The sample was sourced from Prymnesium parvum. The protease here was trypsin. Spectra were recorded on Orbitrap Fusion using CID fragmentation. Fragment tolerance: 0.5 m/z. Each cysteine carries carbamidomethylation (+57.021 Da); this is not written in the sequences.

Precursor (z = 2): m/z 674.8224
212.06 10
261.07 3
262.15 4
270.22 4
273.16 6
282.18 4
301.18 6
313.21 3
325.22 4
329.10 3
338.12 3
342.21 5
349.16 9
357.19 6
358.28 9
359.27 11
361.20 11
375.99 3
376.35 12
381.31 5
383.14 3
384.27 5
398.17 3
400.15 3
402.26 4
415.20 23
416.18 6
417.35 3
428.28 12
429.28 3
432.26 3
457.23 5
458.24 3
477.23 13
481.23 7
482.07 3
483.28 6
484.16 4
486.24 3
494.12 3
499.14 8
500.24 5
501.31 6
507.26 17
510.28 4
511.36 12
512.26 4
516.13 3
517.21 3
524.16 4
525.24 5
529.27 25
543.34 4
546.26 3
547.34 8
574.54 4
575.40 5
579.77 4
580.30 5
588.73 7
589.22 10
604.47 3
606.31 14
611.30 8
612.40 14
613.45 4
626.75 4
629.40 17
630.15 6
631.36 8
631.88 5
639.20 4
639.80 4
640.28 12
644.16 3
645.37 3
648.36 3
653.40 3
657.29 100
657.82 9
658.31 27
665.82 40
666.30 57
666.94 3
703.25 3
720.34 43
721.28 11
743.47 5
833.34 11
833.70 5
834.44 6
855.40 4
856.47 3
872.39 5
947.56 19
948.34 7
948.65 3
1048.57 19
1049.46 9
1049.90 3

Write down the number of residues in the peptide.
It has 13 residues.

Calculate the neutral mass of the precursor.
Taking the proton mass 1.00728 off the m/z and then multiplying by 2 gives 1347.630 Da.

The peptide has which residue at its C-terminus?
That is arginine (R).

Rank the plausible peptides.
ATGATNLNEQSSR
Assignment confidence: very high

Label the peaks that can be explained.
* 212.06 = b3-H2O
* 262.15 = y2
* 273.16 = a4
* 301.18 = b4
* 349.16 = y3
* 384.27 = b5-H2O
* 402.26 = b5
* 477.23 = y4
* 499.14 = b6-NH3
* 589.22 = y5-NH3 or y11++
* 606.31 = y5
* 611.30 = b7-H2O
* 612.40 = b7-NH3
* 613.45 = b7-NH3 iso1
* 629.40 = b7
* 666.30 = parent-H2O++
* 720.34 = y6
* 721.28 = y6 iso1
* 743.47 = b8
* 833.34 = y7
* 855.40 = b9-NH3
* 872.39 = b9
* 947.56 = y8
* 1048.57 = y9
* 1049.46 = y9 iso1

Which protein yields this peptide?
Kinesin motor domain-containing protein (AB1Y20_014310, A0AB34IDY2), residues 2246 to 2258.

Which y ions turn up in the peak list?
y2, y3, y4, y5, y6, y7, y8 and y9.

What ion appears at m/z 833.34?
The identity of the m/z 833.34 peak is y7: the last 7 residues (LNEQSSR), charge 1+.